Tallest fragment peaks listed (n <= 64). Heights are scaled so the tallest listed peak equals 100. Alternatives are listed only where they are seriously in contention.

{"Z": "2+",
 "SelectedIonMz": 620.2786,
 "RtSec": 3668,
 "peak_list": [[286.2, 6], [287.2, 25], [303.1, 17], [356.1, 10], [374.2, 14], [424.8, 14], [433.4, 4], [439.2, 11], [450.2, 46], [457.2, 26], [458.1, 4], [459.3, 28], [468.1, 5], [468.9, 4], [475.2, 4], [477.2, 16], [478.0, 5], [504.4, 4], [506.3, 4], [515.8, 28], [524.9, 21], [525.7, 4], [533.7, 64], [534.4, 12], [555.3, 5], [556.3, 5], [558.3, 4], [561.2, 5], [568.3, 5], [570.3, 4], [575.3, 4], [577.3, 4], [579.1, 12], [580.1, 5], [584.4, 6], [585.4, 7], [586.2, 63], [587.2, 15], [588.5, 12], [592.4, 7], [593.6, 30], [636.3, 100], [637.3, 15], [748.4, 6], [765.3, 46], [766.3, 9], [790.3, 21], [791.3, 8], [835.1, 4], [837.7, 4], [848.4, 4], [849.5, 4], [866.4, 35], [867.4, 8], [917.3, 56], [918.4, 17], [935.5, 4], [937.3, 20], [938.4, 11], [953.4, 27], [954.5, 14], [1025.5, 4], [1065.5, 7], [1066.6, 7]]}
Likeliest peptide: [Acetyl]-MLSTEWM[Oxidation]QR
Posterior probability: 99%
Other possibilities: none in contention
Mods: acetylation on the N-terminus and oxidation on M7 | Precursor error: +0.2 ppm | Bond coverage: 8 of 8 | Source protein: C2 domain-containing protein (TCDM_11424, V5B4V3) | Residues: 1-9 | Measured neutral mass: 1238.543 Da | Order not fixed by the main ion series: none
Ion assignments:
- 636.3: y4
- 533.7: y8(2+)
- 586.2: b5-H2O
- 450.2: y3
- 765.3: y5
- 866.4: y6
- 953.4: y7
- 457.2: b4-H2O
- 287.2: b2
- 790.3: b6
- 524.9: y8-H2O(2+)
- 937.3: b7
- 303.1: y2
- 477.2: y7(2+)
- 587.2: b5-H2O+i
- 637.3: y4+i
- 954.5: y7+i
- 374.2: b3
- 938.4: b7+i
- 356.1: b3-H2O
- 766.3: y5+i
- 791.3: b6+i
- 867.4: y6+i
- 1065.5: b8
- 286.2: y2-NH3
- 748.4: y5-NH3
- 458.1: b4-H2O+i
- 848.4: y6-H2O
- 475.2: b4

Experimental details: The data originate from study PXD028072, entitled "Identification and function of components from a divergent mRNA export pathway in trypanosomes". Derived from Trypanosoma cruzi Dm28c. Recorded for this sample: strain: Dm28c; genotype: wild type. For digestion, trypsin was used. Measured on LTQ Orbitrap XL ETD. Low-resolution MS/MS; allow 0.5 m/z on fragment masses.